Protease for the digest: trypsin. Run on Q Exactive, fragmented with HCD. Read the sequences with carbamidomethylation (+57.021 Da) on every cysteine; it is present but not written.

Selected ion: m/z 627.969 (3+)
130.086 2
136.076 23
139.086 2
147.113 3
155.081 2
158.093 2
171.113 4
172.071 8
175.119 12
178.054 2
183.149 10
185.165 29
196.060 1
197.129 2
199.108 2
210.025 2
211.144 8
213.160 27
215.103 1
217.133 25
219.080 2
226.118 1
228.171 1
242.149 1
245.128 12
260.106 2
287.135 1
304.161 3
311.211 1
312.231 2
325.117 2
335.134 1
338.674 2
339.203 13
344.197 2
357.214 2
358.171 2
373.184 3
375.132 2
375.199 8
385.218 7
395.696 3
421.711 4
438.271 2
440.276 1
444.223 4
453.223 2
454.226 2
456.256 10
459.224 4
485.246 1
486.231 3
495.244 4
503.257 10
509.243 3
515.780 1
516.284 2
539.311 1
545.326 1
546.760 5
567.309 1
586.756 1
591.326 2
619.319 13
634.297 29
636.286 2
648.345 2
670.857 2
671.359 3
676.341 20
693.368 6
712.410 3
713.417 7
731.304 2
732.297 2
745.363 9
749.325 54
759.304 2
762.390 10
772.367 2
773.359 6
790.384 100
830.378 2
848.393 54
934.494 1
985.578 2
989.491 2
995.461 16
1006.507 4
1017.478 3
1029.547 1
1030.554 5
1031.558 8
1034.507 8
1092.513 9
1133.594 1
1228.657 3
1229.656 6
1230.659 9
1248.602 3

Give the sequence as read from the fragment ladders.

Precursor at m/z 627.969 and 3+, hence neutral mass 1880.885 Da.

y ladder (C-terminus first), start = water + proton (19.018):
y1 175.119: +156.101 = R
y2 304.161: +129.042 = E
y3 375.199: +71.038 = A
y4 503.257: +128.058 = Q
y5 634.297: +131.040 = M
y6 749.325: +115.028 = D
y7 848.393: +99.068 = V
y8 995.461: +147.068 = F
y9 1092.513: +97.052 = P
Subtract the last y ion from the whole peptide (MH+): 789.38 = an open gap

b-ion ladder, read starting at the N-terminus, from a single proton (1.007):
b? 385.218: +384.211 = an open gap
b? 456.256: +71.038 = A
b? 619.319: +163.063 = Y
b? 676.341: +57.022 = G
b? 790.384: +114.043 = N
b? 1034.507: +244.123 = a gap consistent with F + P, or L/I + M
b? 1248.602: +214.095 = a gap consistent with D + V

The steps fix <384.211>AYGNPFVDMQAER, where a mass stands for residues that they leave open.

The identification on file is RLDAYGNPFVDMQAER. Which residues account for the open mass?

RLD accounts for the 384.211 gap (calc. 384.212).
The peptide's calculated mass is 1880.884 Da.

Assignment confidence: high
Ion assignments:
136.076: Imm-Y
158.093: y1-NH3
172.071: GN internal
175.119: y1
215.103: VD internal
217.133: PF-CO internal
245.128: PF internal
260.106: MQ internal
287.135: y2-NH3
304.161: y2
335.134: YGN internal
338.674: b6^2+
344.197: PFV internal
358.171: y3-NH3
375.132: DMQ internal
375.199: y3
385.218: b3
395.696: b7^2+
444.223: b8^2+
456.256: b4
459.224: PFVD internal
485.246: y4-H2O
486.231: y4-NH3
503.257: y4
509.243: b9-NH3^2+
546.760: y9^2+
591.326: a5
619.319: b5
634.297: y5
648.345: a6
676.341: b6
732.297: y6-NH3
749.325: y6
762.390: a7
772.367: b7-H2O
773.359: b7-NH3
790.384: b7
830.378: y7-H2O
848.393: y7
995.461: y8
1006.507: a9
1017.478: b9-NH3
1034.507: b9
1092.513: y9
1248.602: b11